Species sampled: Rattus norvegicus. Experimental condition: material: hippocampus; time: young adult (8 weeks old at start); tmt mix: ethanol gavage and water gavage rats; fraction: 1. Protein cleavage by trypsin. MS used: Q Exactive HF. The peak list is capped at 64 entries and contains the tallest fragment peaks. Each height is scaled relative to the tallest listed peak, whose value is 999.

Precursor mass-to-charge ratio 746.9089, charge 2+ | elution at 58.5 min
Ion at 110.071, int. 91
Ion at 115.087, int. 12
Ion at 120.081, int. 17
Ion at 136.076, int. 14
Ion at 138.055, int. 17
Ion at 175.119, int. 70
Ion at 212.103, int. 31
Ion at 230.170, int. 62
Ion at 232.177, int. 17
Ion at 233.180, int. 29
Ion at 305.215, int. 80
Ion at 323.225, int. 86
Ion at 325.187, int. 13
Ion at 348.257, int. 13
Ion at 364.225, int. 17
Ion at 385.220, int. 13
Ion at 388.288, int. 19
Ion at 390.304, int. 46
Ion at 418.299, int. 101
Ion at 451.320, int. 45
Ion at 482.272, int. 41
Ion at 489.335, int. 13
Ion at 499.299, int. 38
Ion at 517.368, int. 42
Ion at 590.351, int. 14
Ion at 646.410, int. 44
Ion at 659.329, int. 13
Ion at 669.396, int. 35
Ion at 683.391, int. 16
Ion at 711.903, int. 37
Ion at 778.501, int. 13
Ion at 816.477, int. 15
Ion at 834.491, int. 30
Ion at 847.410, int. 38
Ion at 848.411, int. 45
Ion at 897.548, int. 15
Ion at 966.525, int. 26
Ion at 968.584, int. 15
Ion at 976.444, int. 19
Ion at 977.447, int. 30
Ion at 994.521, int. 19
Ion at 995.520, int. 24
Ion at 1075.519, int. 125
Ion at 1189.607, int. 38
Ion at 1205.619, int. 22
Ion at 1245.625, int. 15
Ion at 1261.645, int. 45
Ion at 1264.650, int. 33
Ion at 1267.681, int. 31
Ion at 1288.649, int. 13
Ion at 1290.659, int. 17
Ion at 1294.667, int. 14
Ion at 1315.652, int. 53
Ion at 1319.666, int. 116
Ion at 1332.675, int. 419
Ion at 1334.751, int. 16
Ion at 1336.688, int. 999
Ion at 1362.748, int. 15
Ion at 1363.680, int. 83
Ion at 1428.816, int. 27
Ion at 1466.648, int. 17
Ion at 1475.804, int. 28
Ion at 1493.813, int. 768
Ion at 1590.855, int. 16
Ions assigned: {"y1 +R": 175.119, "y4 +PNI": 499.299, "y5 +C[Carbamidomethyl]": 659.329, "y7 +TS": 847.410, "y8 +E": 976.444, "y9 +V": 1075.519, "b1 +[TMTpro]-L": 418.299, "b2 +V": 517.368, "b3 +E": 646.410, "b5 +TS": 834.491, "b6 +C[Carbamidomethyl]": 994.521, "b8 +PN": 1205.619, "y3-17": 385.220, "y4-17": 482.272, "b5-18": 816.477, "a1": 390.304, "a6": 966.525, "cleaved tag": 305.215, "b6 isotope": 995.520}
Putative peptide: [TMTpro]-LVETSC[Carbamidomethyl]PNIR (prob. 99%)
Precursor error: -0.5 ppm; Share of listed intensity explained: 19%; Backbone bonds with an ion: 7 of 9; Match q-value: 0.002; From protein: dipeptidyl-peptidase IV (Dpp8, A6J5D8); Residues: 200-209; Peptide ends: one end was not made by the enzyme; Stretches of unproven order: T4-S5, P7-N8